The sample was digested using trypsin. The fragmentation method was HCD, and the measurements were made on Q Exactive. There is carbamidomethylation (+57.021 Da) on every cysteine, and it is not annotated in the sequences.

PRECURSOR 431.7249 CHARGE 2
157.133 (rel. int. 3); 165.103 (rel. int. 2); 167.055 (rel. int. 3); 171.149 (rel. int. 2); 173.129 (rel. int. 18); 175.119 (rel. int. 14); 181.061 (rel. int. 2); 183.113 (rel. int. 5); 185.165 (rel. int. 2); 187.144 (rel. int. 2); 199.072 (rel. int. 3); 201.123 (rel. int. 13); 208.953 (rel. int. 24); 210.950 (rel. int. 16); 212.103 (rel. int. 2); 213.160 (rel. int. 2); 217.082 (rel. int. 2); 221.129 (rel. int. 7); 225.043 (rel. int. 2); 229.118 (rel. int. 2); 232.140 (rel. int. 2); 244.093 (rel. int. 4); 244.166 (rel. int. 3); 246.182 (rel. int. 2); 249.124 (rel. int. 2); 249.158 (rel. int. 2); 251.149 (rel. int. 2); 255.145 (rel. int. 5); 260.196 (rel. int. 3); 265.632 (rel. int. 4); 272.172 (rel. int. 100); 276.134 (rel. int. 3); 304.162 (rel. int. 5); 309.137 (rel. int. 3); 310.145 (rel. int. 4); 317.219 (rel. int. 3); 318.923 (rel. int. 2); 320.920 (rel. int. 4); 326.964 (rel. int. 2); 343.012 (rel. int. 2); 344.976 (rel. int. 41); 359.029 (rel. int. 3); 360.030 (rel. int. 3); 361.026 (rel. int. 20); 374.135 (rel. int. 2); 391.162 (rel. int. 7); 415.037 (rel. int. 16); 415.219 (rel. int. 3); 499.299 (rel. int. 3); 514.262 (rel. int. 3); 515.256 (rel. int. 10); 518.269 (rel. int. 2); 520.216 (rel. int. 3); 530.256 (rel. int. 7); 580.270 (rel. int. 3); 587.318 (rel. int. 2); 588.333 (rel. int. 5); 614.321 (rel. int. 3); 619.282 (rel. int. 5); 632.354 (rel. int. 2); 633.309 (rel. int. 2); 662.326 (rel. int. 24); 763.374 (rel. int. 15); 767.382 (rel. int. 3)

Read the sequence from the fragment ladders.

The precursor ion at m/z 431.7249 carries charge 2+, so its neutral mass is 861.435 Da.

y series from the C-terminal end, starting value H2O + H+ (19.018):
y1 175.119: +156.101 = R
y2 272.172: +97.053 = P
y4 515.256: +243.084 = possibly D + Q, or E + N, or G + W
y5 662.326: +147.070 = F
y6 763.374: +101.048 = T
Going from the last y ion to the whole peptide (MH+): 99.07 = V

The steps fix VTF[243.084]PR, where a mass stands for residues that they leave open.

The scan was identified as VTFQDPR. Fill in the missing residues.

QD weighs 243.086, for the gap of 243.084.
The peptide's calculated mass is 861.434 Da.

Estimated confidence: 0.99
Fragment matches: y2+ (272.172), y5+ (662.326), a2+ (173.129), y6+ (763.374), y1+ (175.119), b2+ (201.123), y4+ (515.256), int FQD (391.162), y2-NH3+ (255.145), b2-H2O+ (183.113), int QD (244.093), int FQ (276.134), y4-H2O++ (249.124)